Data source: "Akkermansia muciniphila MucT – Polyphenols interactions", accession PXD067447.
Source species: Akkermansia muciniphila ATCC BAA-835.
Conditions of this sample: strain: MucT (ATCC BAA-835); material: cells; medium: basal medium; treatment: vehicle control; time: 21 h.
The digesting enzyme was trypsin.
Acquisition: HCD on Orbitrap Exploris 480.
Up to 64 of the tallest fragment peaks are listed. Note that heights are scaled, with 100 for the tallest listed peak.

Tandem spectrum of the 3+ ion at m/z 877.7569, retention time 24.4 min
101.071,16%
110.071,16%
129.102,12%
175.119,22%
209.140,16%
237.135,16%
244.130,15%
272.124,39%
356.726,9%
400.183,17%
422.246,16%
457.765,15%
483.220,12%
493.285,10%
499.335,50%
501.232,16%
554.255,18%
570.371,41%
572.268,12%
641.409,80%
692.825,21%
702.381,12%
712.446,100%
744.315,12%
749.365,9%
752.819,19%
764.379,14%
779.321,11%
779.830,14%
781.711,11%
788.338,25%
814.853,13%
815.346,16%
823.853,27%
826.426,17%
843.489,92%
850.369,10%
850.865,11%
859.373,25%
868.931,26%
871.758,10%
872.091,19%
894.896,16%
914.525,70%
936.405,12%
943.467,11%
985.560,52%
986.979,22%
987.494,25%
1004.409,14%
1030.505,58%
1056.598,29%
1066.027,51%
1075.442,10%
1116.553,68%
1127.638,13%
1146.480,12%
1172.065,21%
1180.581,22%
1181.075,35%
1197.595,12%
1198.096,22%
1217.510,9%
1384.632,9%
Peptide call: DGVQTASSFSHGSNEAAAAMAAAPVKR (almost certain)
Mods: none
Chemical formula: C109H175N35O39S
Theoretical neutral mass: 2630.2507 Da
Share of listed intensity explained: 82%
Bonds covered: 17 of 26
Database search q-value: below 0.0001
Protein: MnmC-like methyltransferase domain-containing protein (Amuc_0693, B2UPZ5)
Protein's organism: Akkermansia muciniphila
Measured neutral mass: 2630.249 Da
Residues the ladder does not order: D1-V3, F9-S10, H11-E15, P24-K26
Fragment ions: [(175.119, "y1"), (499.335, "y4"), (570.371, "y5"), (641.409, "y6"), (712.446, "y7"), (356.726, "y7^2"), (843.489, "y8"), (422.246, "y8^2"), (914.525, "y9"), (457.765, "y9^2"), (985.560, "y10"), (493.285, "y10^2"), (1056.598, "y11"), (1127.638, "y12"), (826.426, "y17^2"), (943.467, "y19^2"), (986.979, "y20^2"), (1030.505, "y21^2"), (1066.027, "y22^2"), (1116.553, "y23^2"), (1180.581, "y24^2"), (272.124, "b3"), (400.183, "b4"), (501.232, "b5"), (572.268, "b6"), (752.819, "b15^2"), (788.338, "b16^2"), (823.853, "b17^2"), (859.373, "b18^2"), (894.896, "b19^2"), (1172.065, "y24-NH3^2"), (483.220, "b5-H2O"), (554.255, "b6-H2O"), (744.315, "b15-NH3^2"), (779.830, "b16-NH3^2"), (814.853, "b17-H2O^2"), (815.346, "b17-NH3^2"), (850.369, "b18-H2O^2"), (850.865, "b18-NH3^2"), (244.130, "a3"), (871.758, "precursor-H2O^3"), (872.091, "precursor-NH3^3"), (101.071, "imm. Q"), (110.071, "imm. H"), (1181.075, "y24^2 13C")]